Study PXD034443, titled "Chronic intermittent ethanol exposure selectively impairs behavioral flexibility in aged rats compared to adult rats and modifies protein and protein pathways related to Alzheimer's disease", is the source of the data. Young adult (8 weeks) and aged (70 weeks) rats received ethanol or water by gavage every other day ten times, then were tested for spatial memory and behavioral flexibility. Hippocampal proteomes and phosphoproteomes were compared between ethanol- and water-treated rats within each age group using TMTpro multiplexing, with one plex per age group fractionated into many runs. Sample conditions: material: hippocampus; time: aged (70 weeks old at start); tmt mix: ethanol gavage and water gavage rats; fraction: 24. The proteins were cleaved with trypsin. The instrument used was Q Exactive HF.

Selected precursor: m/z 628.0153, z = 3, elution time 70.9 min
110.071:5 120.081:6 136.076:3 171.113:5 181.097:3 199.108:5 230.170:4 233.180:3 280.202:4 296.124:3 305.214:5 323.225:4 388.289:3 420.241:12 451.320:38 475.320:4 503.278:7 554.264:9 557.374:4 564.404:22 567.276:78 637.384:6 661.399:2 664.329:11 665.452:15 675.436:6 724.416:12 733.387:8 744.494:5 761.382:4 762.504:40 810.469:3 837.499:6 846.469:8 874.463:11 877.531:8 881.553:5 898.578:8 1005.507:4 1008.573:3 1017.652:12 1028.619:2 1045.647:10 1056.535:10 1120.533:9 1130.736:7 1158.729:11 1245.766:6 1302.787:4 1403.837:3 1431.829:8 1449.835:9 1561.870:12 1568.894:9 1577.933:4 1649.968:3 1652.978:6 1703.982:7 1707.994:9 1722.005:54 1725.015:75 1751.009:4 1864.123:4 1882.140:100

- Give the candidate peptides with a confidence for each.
  (+304.21)-DM(+15.99)PPLMDPTLK(+304.21)
Posterior probability: 99%

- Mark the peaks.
  b2 567.276
y4 762.504
y1 451.320
y2 564.404
y3 665.452
b1 420.241
b5 874.463
b3 664.329
b7-CH4SO 1056.535
internal PPLMD 554.264
b7 1120.533
a5 846.469
y5 877.531
a4 733.387
b2-CH4SO 503.278
intact tag 305.214
y4-H2O 744.494
b6 1005.507
b4 761.382
b5-CH4SO 810.469
y6 1008.573
Probable co-eluting peptide: (+304.21)-RLPLNFLSGEK(+304.21)/3 at m/z 628.05, with y3 637.384, y4 724.416, y5 837.499, b5 898.578, b6 1045.647, b7 1158.729, b8 1245.766, b9 1302.787, b10 1431.829